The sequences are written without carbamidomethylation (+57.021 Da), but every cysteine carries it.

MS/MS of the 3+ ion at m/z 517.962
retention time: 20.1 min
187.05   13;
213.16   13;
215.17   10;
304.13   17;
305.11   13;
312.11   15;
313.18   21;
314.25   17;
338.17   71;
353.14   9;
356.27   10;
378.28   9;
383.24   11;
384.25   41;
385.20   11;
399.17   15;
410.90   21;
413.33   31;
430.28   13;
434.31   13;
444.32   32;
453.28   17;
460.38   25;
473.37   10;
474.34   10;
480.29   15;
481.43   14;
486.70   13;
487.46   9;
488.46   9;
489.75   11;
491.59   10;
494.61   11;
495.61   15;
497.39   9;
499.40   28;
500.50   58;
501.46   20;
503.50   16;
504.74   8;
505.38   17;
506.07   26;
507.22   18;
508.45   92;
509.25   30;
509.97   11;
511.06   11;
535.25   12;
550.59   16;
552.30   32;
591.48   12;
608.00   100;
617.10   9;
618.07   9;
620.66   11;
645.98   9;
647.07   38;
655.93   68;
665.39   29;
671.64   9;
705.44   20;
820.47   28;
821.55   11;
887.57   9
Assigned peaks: 338.17: y2, 453.28: y3, 552.30: y4, 665.39: y5, 591.48: y10 2+, 655.93: y11 2+, 887.57: b8, 444.32: b8 2+, 550.59: b10 2+, 608.00: b11 2+
Shortlist:
1) LKESKSTIIVDYR | 99%
Modifications: none
Chemical formula: C69H118N18O22
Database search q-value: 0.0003
Source protein: Large ribosomal subunit protein uL10 (rplJ, P42923)
Precursor neutral mass: 1550.864 Da

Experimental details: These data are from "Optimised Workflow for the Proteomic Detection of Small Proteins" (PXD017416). Taxonomy: Bacillus subtilis subsp. subtilis str. 168. The sample: strain: 168 trp+; material: cells (intracellular proteins); extract: Arg-C digest; method: LTQ Orbitrap Elite, CID. Fragmentation type: CID. Expect fragment mass errors of up to 0.5 m/z.